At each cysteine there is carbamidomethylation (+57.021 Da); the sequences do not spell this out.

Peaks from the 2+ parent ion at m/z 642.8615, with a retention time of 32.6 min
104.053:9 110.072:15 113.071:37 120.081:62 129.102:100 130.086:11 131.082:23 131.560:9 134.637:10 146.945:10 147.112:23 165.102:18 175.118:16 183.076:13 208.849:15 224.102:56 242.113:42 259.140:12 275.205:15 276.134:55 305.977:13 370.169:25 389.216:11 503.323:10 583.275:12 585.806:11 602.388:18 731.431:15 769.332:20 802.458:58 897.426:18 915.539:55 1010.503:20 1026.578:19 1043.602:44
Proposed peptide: (+42.01)-AQQLAEVEVKK - leaning, 75%
Measured neutral mass: 1283.708 Da
Peak labels:
- 147.112: y1
- 275.205: y2
- 503.323: y4
- 602.388: y5
- 731.431: y6
- 802.458: y7
- 915.539: y8
- 1043.602: y9
- 242.113: b2
- 370.169: b3
- 1010.503: b9
- 129.102: y1-H2O
- 130.086: y1-NH3
- 1026.578: y9-NH3
- 224.102: b2-H2O

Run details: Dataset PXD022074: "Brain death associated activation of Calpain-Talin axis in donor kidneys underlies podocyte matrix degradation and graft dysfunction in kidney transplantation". Derived from Homo sapiens. Protease: trypsin. The data come from Q Exactive HF.